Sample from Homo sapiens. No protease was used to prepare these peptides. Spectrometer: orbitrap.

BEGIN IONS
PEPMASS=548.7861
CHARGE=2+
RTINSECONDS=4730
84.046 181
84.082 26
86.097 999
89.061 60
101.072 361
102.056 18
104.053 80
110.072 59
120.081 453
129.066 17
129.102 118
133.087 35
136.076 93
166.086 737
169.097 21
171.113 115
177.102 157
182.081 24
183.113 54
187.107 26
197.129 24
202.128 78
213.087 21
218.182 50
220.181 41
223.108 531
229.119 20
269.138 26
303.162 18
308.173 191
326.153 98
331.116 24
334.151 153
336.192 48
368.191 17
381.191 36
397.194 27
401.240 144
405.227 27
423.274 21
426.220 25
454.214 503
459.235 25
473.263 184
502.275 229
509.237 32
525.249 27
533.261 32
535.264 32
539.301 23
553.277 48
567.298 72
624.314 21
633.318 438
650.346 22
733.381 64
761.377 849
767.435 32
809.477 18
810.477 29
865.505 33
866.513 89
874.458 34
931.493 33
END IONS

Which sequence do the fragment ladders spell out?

Precursor m/z = 548.7861, charge = 2+, neutral mass = 1095.558 Da.

Reading from the C-terminal end, the y series starts at water plus a proton (19.018):
y1 166.086: +147.068 = F
y2 223.108: +57.022 = G
y3 336.192: +113.084 = L/I
From the last y ion to the intact peptide (MH+): 760.37 = residues not identified by this step

b ladder as read from the N-terminus, with a proton (1.007) as the base:
b ion 308.173: +307.166 = residues not identified by this step
b ion 405.227: +97.054 = P
b ion 502.275: +97.048 = P
b ion 633.318: +131.043 = M
b ion 761.377: +128.059 = Q
b ion 874.458: +113.081 = L/I
b ion 931.493: +57.035 = G
Subtracting water and the last b ion from MH+: 147.06 = F

Sequence with mass gaps: <307.166>PPMQLGF. Leu and Ile weigh the same, so both are written L.

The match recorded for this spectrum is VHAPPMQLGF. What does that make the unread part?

VHA weighs 307.164, for the gap of 307.166.
Total: 1095.554 Da calculated, 1095.558 Da from the precursor.

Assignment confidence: 0.99
Peak annotations: 86.10 -> immonium L/I | 761.38 -> b7 | 166.09 -> y1 | 223.11 -> y2 | 454.21 -> int(PPMQ) | 120.08 -> immonium F | 633.32 -> b6 | 101.07 -> immonium Q | 502.28 -> b5 | 308.17 -> b3 | 84.05 -> immonium Q-NH3 | 171.11 -> int(LG) | 326.15 -> int(PPM) | 104.05 -> immonium M | 567.30 -> int(PPMQL) | 733.38 -> a7 | 110.07 -> immonium H | 336.19 -> y3 | 381.19 -> b7++ | 874.46 -> b8 | 931.49 -> b9 | 397.19 -> int(APPM) | 405.23 -> b4 | 624.31 -> int(PPMQLG) | 169.10 -> int(AP)